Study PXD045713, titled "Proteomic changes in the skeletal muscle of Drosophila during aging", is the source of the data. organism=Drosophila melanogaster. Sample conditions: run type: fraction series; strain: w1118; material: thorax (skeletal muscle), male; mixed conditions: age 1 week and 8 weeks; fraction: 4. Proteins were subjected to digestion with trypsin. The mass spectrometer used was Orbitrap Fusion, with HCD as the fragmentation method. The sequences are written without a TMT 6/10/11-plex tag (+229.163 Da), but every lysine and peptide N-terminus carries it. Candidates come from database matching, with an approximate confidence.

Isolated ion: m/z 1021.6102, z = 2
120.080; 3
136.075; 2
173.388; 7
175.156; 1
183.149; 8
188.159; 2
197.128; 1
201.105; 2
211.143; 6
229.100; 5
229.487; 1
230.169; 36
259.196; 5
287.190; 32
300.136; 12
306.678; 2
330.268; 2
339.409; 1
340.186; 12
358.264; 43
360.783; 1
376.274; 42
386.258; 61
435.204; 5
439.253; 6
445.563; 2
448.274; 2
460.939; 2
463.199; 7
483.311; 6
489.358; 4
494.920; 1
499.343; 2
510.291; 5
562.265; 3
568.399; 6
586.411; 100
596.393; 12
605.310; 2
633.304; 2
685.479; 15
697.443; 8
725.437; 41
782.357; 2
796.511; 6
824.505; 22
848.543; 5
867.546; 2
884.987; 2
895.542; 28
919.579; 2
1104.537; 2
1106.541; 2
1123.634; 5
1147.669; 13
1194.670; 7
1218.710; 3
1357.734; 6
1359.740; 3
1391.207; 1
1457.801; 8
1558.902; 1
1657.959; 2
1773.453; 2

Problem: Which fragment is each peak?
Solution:
376.274	y1+
489.358	y2+
586.411	y3+
685.479	y4+
848.543	y5+
919.579	y6+
1147.669	y8+
1218.710	y9+
287.190	b1+
386.258	b2+
483.311	b3+
596.393	b4+
725.437	b5+
824.505	b6+
895.542	b7+
1123.634	b9+
1194.670	b10+
1357.734	b11+
568.399	y3-H2O+
259.196	a1+
358.264	a2+
697.443	a5+
796.511	a6+
867.546	a7+
183.149	int PI-CO
197.128	int VP
201.105	int PM-CO
211.143	int PI
229.100	int PM
300.136	int APM
340.186	int PIE
439.253	int VPIE
463.199	int PMAY
510.291	int PIEVA
562.265	int PMAYV
136.075	immonium Y
230.169	intact tag

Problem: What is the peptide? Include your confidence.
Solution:
1) GVPIEVAPMAYVPIK (confidence 99%)